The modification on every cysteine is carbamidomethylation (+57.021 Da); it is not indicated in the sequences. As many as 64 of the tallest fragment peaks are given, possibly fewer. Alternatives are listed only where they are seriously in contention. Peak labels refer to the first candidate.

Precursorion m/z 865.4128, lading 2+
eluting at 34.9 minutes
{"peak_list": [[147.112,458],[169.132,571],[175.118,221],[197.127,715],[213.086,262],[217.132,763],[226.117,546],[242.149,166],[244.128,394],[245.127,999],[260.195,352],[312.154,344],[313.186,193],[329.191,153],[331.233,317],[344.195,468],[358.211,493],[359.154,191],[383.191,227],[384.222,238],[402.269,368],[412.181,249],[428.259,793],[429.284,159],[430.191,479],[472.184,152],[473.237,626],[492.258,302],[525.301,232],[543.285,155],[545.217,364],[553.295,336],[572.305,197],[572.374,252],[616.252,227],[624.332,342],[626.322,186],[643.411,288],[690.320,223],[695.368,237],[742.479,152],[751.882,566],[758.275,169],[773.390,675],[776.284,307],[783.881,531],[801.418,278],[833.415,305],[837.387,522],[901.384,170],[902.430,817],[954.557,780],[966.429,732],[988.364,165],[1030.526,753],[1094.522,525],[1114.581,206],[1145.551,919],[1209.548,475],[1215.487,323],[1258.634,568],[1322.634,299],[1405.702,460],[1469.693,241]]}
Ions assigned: 169.13 -> a2; 175.12 -> y1; 197.13 -> b2; 329.19 -> y3-CH4SO; 344.20 -> b3; 428.26 -> y4-CH4SO; 492.26 -> y4; 543.29 -> y5-CH4SO; 572.31 -> b5; 690.32 -> y6-CH4SO; 833.42 -> precursor-CH4SO 2+; 837.39 -> y7-CH4SO; 901.38 -> y7; 966.43 -> y8-CH4SO; 1094.52 -> y9-CH4SO; 1209.55 -> y10-CH4SO; 1322.63 -> y11-CH4SO; 1469.69 -> y12-CH4SO
Suggested sequence: VPFLDKEFM[+15.9949]DVAM[+15.9949]R
Match confidence: 90%
Other possibilities: none
Chemical formula: C77H120N18O23S2
Monoisotopic mass: 1728.8215 Da
Mass error: -6.0 ppm
Protein match: asparagine synthase (glutamine-hydrolyzing) (Fjoh_2251, A5FHN9)
Residues: 402-415
Protein's organism: Flavobacterium johnsoniae
Order not shown by the fragments: V1-P2, L4-D5, K6-E7, F8-D10, V11-M13

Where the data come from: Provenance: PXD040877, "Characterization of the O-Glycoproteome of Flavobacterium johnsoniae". This sample is of Flavobacterium johnsoniae UW101 origin. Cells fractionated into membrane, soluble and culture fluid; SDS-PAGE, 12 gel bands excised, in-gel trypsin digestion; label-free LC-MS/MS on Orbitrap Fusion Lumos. Experimental condition: strain: UW101; material: soluble fraction; extract: SDS-PAGE gel bands, trypsin digest. Protease: trypsin. Instrument = Orbitrap Fusion Lumos.